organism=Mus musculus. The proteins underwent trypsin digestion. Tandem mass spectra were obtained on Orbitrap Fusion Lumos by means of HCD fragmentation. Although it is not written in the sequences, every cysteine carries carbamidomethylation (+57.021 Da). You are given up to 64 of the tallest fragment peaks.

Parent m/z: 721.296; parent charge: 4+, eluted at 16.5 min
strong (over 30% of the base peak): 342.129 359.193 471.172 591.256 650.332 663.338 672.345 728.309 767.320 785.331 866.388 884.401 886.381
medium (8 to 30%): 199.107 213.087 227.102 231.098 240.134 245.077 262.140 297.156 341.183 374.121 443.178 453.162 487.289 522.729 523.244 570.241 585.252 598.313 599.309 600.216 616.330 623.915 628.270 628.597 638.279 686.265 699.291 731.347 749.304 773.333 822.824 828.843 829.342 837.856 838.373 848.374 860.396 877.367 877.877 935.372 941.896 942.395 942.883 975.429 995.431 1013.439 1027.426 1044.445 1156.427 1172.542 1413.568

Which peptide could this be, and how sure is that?
EGKPEDEVEPEDEEKS[Phospho]DEDEKPDK [very strong]

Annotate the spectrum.
internal-PE-CO	199.107
internal-PD	213.087
internal-PE	227.102
internal-ED	245.077
y2	262.140
b3-H2O	297.156
y3-H2O	341.183
internal-PED	342.129
y3	359.193
internal-EDE	374.121
internal-PEDE	471.172
y4	487.289
y9-H3PO4++	522.729
b5-H2O	523.244
internal-PEDEV	570.241
y5-H2O	598.313
y5-NH3	599.309
internal-PEDEE	600.216
y5	616.330
y15+++	623.915
b6-H2O	638.279
internal-PEDEEK	728.309
y6	731.347
b7-H2O	767.320
y13-H3PO4++	773.333
b7	785.331
y14-H3PO4++	837.856
y7	860.396
b8-H2O	866.388
b8	884.401
y15-H3PO4++	886.381
y15++	935.372
y8	975.429
b9-H2O	995.431
b9	1013.439
b18-H3PO4++	1027.426
y9-H3PO4	1044.445
y10-H3PO4	1172.542